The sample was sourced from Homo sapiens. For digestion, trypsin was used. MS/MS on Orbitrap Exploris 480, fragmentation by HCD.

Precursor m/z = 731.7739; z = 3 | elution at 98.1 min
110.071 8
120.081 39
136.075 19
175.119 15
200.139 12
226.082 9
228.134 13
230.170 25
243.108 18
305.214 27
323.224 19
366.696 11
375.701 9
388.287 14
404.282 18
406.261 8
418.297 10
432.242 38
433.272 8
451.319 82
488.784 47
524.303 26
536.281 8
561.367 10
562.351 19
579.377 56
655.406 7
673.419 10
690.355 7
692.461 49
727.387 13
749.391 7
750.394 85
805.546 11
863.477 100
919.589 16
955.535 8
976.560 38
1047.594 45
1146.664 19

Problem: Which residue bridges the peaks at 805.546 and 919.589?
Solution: The difference is 114.043, which corresponds to asparagine (N), residue mass 114.043.

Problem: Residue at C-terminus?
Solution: Lysine, K.

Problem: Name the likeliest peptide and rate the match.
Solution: [+304.2071]-QTSEILAVQNLLQK[+304.2071] (confidence 0.99)

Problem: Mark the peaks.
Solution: 200.139 [int(VQ-28)] | 228.134 [int(VQ)] | 243.108 [int(QN)] | 305.214 [intact tag] | 433.272 [b1] | 451.319 [y1] | 561.367 [y2-18] | 562.351 [y2-17] | 579.377 [y2] | 692.461 [y3] | 750.394 [b4] | 805.546 [y4] | 863.477 [b5] | 919.589 [y5] | 976.560 [b6] | 1047.594 [b7] | 1146.664 [b8]

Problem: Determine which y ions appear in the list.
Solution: y1, y2, y3, y4 and y5.

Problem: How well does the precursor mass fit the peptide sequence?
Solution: m/z calculated: 731.7748. Resulting error: -1.2 ppm.

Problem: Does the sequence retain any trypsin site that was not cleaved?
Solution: No site was missed.

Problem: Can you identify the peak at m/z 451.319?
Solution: Ion y1 is the peak at m/z 451.319: the last residue (K), charge 1+.